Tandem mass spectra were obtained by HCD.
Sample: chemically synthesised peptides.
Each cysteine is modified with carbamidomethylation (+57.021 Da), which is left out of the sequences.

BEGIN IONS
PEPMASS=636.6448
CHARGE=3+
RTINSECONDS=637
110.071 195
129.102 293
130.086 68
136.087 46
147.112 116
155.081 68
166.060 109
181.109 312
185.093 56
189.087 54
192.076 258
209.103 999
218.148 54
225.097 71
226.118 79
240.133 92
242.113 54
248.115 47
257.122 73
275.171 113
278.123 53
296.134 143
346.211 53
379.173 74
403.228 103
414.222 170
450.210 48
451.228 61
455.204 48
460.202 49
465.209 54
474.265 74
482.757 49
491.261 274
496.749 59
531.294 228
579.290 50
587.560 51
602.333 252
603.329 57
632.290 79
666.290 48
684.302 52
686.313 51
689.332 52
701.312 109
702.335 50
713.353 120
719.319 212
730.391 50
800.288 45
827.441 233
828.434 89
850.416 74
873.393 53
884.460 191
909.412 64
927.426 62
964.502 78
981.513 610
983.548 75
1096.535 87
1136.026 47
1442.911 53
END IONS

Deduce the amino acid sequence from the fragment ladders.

The 3+ precursor ion, m/z 636.6448, has neutral mass 1906.913 Da.

y ions read from the C-terminal end; the starting point is water plus a proton (19.018):
y1 147.112: +128.094 = K
y2 218.148: +71.036 = A
y3 275.171: +57.023 = G
y4 346.211: +71.040 = A
y5 403.228: +57.017 = G
y6 474.265: +71.037 = A
y7 531.294: +57.029 = G
y8 602.333: +71.039 = A
y9 730.391: +128.058 = Q
y10 827.441: +97.050 = P
y11 884.460: +57.019 = G
y12 981.513: +97.053 = P
y13 1096.535: +115.022 = D
What is left from the last y ion to MH+: 811.38 = an unread stretch

b ions: N-terminus first, starting mass one proton (1.007):
b2 209.103: +208.096 = tentatively A + H, order unknown
b3 296.134: +87.031 = S
b(n) 684.302: +388.168 = an unread stretch
b(n) 927.426: +243.124 = tentatively D + K, or R + S, order unknown

Given the precursor mass, the b ion at 684.302 and the y ion at 1096.535 break bonds that are 128.09 apart: K

These singly charged ions give only part of the sequence: [208.096]S[388.168]KDPGPQAGAGAGAK.

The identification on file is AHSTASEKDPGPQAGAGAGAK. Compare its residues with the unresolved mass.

The gap of 208.096 is AH, calculated 208.096.
The gap of 388.168 is TASE, calculated 388.159.
The whole peptide comes to 1906.913 Da, against 1906.913 measured.

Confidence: secure
Peak annotations:
b2: 209.103
y12: 981.513
a2: 181.109
y1-H2O: 129.102
y12++: 491.261
y8: 602.333
y10: 827.441
y7: 531.294
immonium H: 110.071
y11: 884.460
y10++: 414.222
b3: 296.134
y9-NH3: 713.353
y1: 147.112
y3: 275.171
y5: 403.228
y13: 1096.535
int. PQ: 226.118
y12-NH3: 964.502
y19++: 850.416
y6: 474.265
b4-H2O: 379.173
int. HS: 225.097
int. PG: 155.081
y1-NH3: 130.086
b9-H2O: 909.412
b9: 927.426
int. PGPQA: 451.228
int. ST: 189.087
y2: 218.148
b3-H2O: 278.123
y4: 346.211
b14++: 689.332
b7: 684.302
y9: 730.391
int. SEKD: 460.202
b5-H2O: 450.210
b7-H2O: 666.290
b9-H2O++: 455.204